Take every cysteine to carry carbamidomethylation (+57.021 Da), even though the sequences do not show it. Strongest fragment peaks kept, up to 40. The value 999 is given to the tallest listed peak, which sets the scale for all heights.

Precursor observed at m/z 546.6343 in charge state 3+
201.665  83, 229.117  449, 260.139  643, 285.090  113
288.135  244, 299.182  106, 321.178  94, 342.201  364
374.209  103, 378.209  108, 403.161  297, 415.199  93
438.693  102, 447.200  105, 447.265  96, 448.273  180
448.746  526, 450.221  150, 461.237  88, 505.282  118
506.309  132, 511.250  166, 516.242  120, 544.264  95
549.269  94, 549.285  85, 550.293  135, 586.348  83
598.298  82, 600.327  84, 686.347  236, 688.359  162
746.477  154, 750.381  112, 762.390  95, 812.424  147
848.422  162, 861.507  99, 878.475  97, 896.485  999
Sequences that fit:
1) TWDLLLPIHVSTDK | high, 99%
Modifications: none
Molecular formula: C76H120N18O22
Matched intensity: 60%
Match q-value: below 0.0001
Order not shown by the fragments: T1-W2, P7-I8, S11-K14
Peak labels: DL internal = 229.117 | a2 = 260.139 | b2 = 288.135 | DLL internal = 342.201 | b3 = 403.161 | WDL internal = 415.199 | y8^2 = 448.746 | y4 = 450.221 | y9^2 = 505.282 | b4 = 516.242 | y5 = 549.285 | y6 = 686.347 | y8-18 = 878.475 | y8 = 896.485

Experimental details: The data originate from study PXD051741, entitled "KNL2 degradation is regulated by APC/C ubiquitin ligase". The sample was sourced from Arabidopsis thaliana. Conditions of this sample: extract: IgG bead affinity purification, in-gel tryptic digest. Digestion of the proteins employed trypsin. Run on maXis.